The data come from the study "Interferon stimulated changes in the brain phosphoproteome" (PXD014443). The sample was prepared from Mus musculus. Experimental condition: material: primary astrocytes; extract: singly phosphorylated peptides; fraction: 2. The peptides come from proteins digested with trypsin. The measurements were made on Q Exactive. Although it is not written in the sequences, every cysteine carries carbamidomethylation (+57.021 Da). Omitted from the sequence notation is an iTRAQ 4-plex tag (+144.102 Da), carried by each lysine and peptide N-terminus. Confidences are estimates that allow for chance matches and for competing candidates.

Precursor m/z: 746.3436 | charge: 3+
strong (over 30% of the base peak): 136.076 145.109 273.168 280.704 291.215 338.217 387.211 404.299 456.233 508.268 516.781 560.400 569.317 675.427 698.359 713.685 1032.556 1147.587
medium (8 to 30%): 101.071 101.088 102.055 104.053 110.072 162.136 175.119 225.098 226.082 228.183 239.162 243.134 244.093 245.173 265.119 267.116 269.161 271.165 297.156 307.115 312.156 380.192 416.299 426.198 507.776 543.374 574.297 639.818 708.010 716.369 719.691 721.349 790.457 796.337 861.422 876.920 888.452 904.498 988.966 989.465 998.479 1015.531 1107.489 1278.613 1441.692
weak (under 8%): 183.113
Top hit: QNS(ph)LEYMDQNDDRLK
Estimated confidence: 0.99
Chemical formula: C84[13C]6H146N25[15N]2O35PS
Monoisotopic mass: 2236.0075 Da
Precursor mass error: +0.7 ppm
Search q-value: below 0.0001
Protein: Hepatic and glial cell adhesion molecule (Hepacam, Q640R3)
Location: 278-292
Taxon: Mus musculus
Measured neutral mass: 2236.009 Da
Ion assignments: 101.07 [imm. Q], 102.06 [imm. E], 104.05 [imm. M], 136.08 [imm. Y], 145.11 [intact tag], 243.13 [internal LE], 244.09 [internal DQ], 245.17 [a1], 273.17 [b1], 280.70 [y3(2+)], 291.22 [y1], 338.22 [y4(2+)], 387.21 [b2], 404.30 [y2], 456.23 [b3-98], 507.78 [y7-18(2+)], 508.27 [y7-17(2+)], 516.78 [y7(2+)], 543.37 [y3-17], 560.40 [y3], 569.32 [b4-98], 574.30 [y8(2+)], 639.82 [y9(2+)], 675.43 [y4], 698.36 [b5-98], 713.69 [prec-98(3+)], 721.35 [y10(2+)], 790.46 [y5], 796.34 [b5], 861.42 [b6-98], 876.92 [y13-98(2+)], 904.50 [y6], 1015.53 [y7-17], 1032.56 [y7], 1107.49 [b8-98], 1147.59 [y8], 1278.61 [y9], 1441.69 [y10]